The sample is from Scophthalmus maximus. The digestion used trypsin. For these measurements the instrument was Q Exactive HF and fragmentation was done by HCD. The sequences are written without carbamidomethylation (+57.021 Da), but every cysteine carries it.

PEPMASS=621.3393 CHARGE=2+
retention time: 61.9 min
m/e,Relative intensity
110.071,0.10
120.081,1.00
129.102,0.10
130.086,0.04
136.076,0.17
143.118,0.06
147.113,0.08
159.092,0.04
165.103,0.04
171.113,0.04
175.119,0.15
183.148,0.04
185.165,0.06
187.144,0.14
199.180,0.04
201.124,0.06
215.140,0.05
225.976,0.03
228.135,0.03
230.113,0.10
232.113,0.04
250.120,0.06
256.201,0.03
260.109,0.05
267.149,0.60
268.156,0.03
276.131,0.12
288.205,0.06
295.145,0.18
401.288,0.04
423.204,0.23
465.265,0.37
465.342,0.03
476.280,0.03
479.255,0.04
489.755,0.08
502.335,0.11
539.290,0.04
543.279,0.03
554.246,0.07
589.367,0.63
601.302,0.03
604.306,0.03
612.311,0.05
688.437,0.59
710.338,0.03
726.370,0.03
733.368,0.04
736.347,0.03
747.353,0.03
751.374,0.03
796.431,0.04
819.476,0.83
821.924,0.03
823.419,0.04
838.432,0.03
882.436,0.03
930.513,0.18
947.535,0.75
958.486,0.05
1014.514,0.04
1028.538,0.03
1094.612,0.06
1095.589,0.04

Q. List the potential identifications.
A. {"FFQMVSTIIR": 0.99}

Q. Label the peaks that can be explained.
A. 120.081 is immonium F; 175.119 is y1; 187.144 is TI-CO internal; 215.140 is TI internal; 232.113 is QM-CO internal; 260.109 is QM internal; 267.149 is a2; 288.205 is y2; 295.145 is b2; 401.288 is y3; 423.204 is b3; 465.265 is y8-H2O 2+; 502.335 is y4; 539.290 is y9-NH3 2+; 554.246 is b4; 589.367 is y5; 688.437 is y6; 819.476 is y7; 930.513 is y8-NH3; 947.535 is y8; 1094.612 is y9

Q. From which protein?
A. Uncharacterized protein (F2P81_025587, A0A6A4RT24), residues 519 to 528; number of other genes with the same peptide: 3.

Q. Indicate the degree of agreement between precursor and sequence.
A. Against the calculated m/z of 621.3392, the error is +0.2 ppm.